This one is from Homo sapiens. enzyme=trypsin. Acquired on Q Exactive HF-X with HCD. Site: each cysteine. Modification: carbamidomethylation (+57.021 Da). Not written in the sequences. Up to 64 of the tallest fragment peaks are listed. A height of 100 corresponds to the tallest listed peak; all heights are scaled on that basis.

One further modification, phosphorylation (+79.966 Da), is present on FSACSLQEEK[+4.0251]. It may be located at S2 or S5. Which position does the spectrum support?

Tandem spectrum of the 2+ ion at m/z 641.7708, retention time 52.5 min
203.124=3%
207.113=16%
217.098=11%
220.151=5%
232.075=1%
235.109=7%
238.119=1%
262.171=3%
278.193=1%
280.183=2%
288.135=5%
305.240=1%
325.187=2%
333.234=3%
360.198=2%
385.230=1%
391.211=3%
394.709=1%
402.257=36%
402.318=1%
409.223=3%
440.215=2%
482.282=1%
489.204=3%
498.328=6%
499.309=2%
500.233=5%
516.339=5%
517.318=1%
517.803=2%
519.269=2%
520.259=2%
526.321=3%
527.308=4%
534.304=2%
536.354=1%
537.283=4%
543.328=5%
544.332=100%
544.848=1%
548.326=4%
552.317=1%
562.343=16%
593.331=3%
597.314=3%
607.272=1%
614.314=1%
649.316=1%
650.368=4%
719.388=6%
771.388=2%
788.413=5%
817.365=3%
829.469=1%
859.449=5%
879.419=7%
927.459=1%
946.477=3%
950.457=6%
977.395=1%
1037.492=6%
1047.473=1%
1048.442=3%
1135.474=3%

S5 is the site: FSACS[+79.9663]LQEEK[+4.0251]. b2+ at 235.109, y7++ at 489.204 and y8+ at 1048.442 can be matched with the modification on S5, but not with it on S2.

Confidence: firm
Peak annotations:
m/z 207.113: a2+
m/z 217.098: b2-H2O+
m/z 879.419: y7-H3PO4+
m/z 235.109: b2+
m/z 719.388: y6-H3PO4+
m/z 1037.492: y9-H3PO4+
m/z 950.457: y8-H3PO4+
m/z 500.233: LQEE internal
m/z 288.135: b3-H2O+
m/z 537.283: y4+
m/z 650.368: y5+
m/z 262.171: y2-H2O+
m/z 1135.474: y9+
m/z 391.211: y3-H2O+
m/z 409.223: y3+
m/z 1048.442: y8+
m/z 489.204: y7++
m/z 817.365: y6+
m/z 520.259: y4-NH3+
m/z 280.183: y2+
m/z 440.215: y7-H3PO4++
m/z 519.269: y4-H2O+
m/z 360.198: y6-H3PO4++
m/z 977.395: y7+